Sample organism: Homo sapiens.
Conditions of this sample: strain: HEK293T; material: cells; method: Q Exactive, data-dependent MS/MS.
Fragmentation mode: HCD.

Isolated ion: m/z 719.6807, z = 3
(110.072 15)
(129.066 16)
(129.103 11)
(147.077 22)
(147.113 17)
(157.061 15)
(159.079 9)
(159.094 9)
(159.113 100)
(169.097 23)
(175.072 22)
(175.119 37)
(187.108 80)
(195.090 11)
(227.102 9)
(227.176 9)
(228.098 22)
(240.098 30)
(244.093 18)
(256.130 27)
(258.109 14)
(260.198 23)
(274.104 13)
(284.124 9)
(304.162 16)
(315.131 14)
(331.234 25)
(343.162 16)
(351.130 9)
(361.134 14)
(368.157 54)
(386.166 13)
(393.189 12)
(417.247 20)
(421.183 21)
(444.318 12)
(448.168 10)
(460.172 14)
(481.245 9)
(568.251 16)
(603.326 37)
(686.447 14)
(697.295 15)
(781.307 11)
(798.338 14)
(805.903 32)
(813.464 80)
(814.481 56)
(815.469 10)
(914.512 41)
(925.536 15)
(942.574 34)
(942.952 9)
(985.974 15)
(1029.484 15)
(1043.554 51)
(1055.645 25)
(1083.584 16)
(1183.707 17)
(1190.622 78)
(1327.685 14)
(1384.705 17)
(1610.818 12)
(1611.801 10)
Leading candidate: VSSSADPEGHFETPIWIER (confidence 99%)
Elemental formula: C96H141N25O32
Calculated mass: 2156.0174 Da
Precursor mass error: +1.3 ppm
Bond coverage: 13 of 18
Organism: Homo sapiens
Precursor neutral mass: 2156.020 Da
Order taken from the database: S3-D6, P7-E8, P14-I15
Matched peaks: 175.119 y1 +R | 304.162 y2 +E | 417.247 y3 +I | 603.326 y4 +W | 813.464 y6 +PI | 914.512 y7 +T | 1043.554 y8 +E | 1190.622 y9 +F | 1327.685 y10 +H | 1384.705 y11 +G | 805.903 y13²⁺ +PE | 985.974 y17²⁺ | 1029.484 y18²⁺ +S | 187.108 b2 +VS | 169.097 b2-H2O | 256.130 b3-H2O | 343.162 b4-H2O | 159.113 a2 | 147.077 internal-SS-CO | 157.061 internal-SS-H2O | 175.072 internal-SS | 195.090 internal-GH | 227.102 internal-PE | 274.104 internal-SAD | 284.124 internal-ADP | 361.134 internal-SSAD | 421.183 internal-PEGH | 568.251 internal-PEGHF | 697.295 internal-PEGHFE | 110.072 immonium H | 159.094 immonium W